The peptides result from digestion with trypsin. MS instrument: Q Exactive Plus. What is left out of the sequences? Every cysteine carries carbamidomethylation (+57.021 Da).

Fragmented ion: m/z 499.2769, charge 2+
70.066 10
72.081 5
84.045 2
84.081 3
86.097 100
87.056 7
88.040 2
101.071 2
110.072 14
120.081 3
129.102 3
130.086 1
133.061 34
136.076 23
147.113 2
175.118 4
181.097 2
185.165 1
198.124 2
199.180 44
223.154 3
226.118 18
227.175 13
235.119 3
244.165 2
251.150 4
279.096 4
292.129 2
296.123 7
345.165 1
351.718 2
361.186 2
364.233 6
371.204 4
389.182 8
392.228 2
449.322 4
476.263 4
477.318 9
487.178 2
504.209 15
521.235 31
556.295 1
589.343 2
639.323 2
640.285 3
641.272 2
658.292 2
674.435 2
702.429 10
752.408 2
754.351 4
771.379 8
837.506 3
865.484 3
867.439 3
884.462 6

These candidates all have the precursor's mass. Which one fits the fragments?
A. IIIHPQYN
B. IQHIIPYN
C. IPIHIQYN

A, namely IIIHPQYN.

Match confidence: 0.99
Annotated peaks:
* 86.097 = Imm-L/I
* 199.180 = a(2)
* 133.061 = y(1)
* 521.235 = y(4)
* 136.076 = Imm-Y
* 226.118 = int PQ
* 504.209 = y(4)-NH3
* 110.072 = Imm-H
* 227.175 = b(2)
* 702.429 = b(6)
* 70.066 = Imm-P
* 477.318 = b(4)
* 389.182 = int PQY
* 771.379 = y(6)
* 87.056 = Imm-N
* 296.123 = y(2)
* 364.233 = int IIH
* 884.462 = y(7)
* 251.150 = int IH
* 754.351 = y(6)-NH3
* 279.096 = y(2)-NH3
* 449.322 = a(4)
* 476.263 = int IHPQ
* 865.484 = b(7)
* 867.439 = y(7)-NH3
* 235.119 = int HP
* 223.154 = int IH-CO
* 658.292 = y(5)
* 84.045 = Imm-Q-NH3
* 198.124 = int PQ-CO
* 674.435 = a(6)
* 641.272 = y(5)-NH3
* 351.718 = b(6)(2+)
* 292.129 = int QY
* 101.071 = Imm-Q